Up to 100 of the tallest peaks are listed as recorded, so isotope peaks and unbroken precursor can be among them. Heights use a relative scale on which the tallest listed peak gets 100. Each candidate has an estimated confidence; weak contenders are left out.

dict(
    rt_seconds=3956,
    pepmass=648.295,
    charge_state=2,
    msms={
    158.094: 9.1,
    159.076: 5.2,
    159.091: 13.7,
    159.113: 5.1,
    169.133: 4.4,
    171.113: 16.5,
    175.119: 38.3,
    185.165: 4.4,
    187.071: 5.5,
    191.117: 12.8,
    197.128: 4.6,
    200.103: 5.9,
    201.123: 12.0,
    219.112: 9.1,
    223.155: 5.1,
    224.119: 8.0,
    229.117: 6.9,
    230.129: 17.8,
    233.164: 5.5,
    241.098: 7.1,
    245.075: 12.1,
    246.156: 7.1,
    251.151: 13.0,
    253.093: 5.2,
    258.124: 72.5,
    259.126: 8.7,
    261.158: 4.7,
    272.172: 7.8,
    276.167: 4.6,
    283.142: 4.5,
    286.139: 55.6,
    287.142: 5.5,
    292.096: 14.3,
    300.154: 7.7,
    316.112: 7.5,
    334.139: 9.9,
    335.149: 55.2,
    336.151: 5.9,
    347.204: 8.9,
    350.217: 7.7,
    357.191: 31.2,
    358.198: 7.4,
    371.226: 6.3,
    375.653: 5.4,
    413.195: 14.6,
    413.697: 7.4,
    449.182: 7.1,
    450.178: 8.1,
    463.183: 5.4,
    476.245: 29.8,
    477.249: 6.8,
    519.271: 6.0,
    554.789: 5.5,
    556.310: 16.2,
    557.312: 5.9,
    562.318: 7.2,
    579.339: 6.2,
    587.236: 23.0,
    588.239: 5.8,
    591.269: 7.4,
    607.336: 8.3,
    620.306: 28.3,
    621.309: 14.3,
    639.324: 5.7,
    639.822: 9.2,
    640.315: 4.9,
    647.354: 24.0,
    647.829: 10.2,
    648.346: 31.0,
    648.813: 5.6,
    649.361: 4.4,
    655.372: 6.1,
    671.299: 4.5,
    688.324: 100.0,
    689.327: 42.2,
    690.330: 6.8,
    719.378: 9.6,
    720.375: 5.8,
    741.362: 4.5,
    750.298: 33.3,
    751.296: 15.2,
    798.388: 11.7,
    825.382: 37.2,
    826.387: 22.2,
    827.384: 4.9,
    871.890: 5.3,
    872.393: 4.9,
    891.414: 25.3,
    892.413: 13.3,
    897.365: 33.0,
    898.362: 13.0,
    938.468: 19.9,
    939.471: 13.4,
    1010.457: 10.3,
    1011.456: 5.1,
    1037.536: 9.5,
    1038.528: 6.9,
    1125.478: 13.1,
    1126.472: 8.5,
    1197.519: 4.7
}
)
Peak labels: y1 +R 175.12 | y2 +C[Carbamidomethyl] 335.15 | y3 +D 450.18 | y4 +H 587.24 | y5 +Y 750.30 | y5²⁺ 375.65 | y6 +F 897.37 | y6²⁺ 449.18 | y7 +L 1010.46 | y8 +D 1125.48 | b2 +VA 171.11 | b3 +D 286.14 | y1-NH3 158.09 | ADL internal 300.15 | b3+i 287.14 | y2+i 336.15 | y4+i 588.24 | y5+i 751.30 | y6+i 898.36 | y7+i 1011.46 | y8+i 1126.47
Match: VADLFYHDC[Carbamidomethyl]R, confident, 99%
Modified residues: carbamidomethylation on C9
Matched intensity: 27%
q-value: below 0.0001
Protein: Esterase EstC, putative (SPOA0433, Q5LKE8)
Location: 138-147
Species: Ruegeria pomeroyi
Precursor neutral mass: 1294.575 Da
Residues the ladder does not order: V1-A2
Further peaks fit a co-eluting peptide: FADEIVPM[Oxidation]QTK/2 at m/z 647.82, with b2 219.11 | b3 334.14 | b4 463.18 | y5 620.31 | y6 719.38

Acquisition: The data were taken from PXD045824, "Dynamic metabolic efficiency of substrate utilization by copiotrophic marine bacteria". Organisms in this study: Alteromonas macleodii and Ruegeria pomeroyi DSS-3. Protein cleavage by trypsin. MS used: Orbitrap Fusion.